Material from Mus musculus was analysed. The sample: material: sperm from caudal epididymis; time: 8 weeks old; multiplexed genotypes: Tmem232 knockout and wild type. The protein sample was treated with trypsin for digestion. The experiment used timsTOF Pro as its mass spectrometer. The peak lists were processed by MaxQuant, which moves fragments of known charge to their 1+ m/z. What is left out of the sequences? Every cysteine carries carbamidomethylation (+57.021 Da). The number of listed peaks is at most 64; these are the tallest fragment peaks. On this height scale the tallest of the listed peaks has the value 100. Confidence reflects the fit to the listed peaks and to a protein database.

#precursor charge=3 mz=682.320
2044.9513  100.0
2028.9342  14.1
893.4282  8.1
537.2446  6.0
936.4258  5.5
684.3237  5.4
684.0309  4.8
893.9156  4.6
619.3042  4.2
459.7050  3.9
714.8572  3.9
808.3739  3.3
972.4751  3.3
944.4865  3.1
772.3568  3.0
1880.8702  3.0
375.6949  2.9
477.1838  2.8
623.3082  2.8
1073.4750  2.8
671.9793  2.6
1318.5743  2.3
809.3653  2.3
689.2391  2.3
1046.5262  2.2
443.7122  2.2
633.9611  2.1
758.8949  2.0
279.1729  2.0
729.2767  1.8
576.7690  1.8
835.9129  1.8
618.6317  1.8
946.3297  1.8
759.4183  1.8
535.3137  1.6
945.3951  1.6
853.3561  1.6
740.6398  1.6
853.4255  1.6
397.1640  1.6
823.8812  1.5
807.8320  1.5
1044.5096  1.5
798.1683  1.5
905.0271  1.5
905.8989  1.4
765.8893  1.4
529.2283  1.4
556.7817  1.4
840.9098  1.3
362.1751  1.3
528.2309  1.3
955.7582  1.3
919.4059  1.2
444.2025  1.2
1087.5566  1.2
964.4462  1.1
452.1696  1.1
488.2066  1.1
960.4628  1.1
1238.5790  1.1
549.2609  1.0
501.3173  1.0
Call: MQDKDQLIHQMQEGTSR, 0.90
Modified residues: none | Formula: C82H137N27O30S2 | From protein: Tektin-5 (Tekt5, G5E8A8) | Residues: 124-140
Peaks accounted for: 549.26 y_5+, 808.37 y_7+, 936.43 y_8+, 1073.48 y_9+, 537.24 y_9++, 835.91 y_14++, 893.43 y_15++, 972.48 b_8+, 619.30 b_10++, 919.41 y_8-NH3+, 459.71 y_8-H2O++, 528.23 y_9-H2O++, 729.28 b_6-NH3+, 944.49 a_8+, 2044.95 p+